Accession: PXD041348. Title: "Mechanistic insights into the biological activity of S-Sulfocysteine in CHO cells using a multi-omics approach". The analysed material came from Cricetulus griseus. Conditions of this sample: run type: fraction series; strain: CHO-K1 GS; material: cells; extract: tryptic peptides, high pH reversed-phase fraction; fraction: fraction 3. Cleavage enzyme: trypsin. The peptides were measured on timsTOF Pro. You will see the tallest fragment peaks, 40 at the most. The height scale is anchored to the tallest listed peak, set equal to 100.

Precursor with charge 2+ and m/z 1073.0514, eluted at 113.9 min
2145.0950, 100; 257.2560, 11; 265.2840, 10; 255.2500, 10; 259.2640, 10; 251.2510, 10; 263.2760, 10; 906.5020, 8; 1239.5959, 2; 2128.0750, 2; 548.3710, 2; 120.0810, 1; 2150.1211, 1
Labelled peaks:
548.3710 y2 +PK(tmtpro)
906.5020 y5 +PC(cam)T
1239.5959 b8
2145.0950 precursor
120.0810 imm F
First choice: (tmtpro)-GDLNDC(cam)FIPC(cam)TPK(tmtpro)
Conf.: 60%
Other contenders: -